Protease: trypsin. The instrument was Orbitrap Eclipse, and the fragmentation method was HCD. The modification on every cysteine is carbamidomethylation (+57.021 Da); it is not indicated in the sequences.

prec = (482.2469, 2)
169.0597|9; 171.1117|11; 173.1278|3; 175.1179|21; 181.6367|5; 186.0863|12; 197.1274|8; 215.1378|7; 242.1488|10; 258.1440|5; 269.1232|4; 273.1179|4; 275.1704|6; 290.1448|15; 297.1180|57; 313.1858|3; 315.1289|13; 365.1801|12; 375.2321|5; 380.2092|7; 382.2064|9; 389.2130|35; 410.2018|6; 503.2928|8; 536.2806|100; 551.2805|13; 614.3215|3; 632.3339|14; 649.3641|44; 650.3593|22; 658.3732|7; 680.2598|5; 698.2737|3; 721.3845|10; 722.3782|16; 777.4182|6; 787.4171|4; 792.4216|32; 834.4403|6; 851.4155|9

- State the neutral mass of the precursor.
  Applying (m/z − 1.00728) × 2 yields 962.479 Da.

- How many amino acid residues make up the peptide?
  Number of residues: 8.

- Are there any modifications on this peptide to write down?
  No, none.

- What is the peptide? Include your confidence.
  EGQIFVDR [very strong, 99%]

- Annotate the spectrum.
  169.0597: b2-H2O; 175.1179: y1; 186.0863: internal GQ; 242.1488: internal QI; 273.1179: y2-NH3; 290.1448: y2; 297.1180: b3-H2O; 315.1289: b3; 380.2092: y6-H2O²⁺; 389.2130: y3; 410.2018: b4-H2O; 536.2806: y4; 632.3339: y5-NH3; 649.3641: y5; 777.4182: y6; 834.4403: y7

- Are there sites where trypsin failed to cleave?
  It has none.

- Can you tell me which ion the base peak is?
  It is y4 at m/z 536.2806: the last 4 residues (FVDR), charge 1+.

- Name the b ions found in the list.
  b3.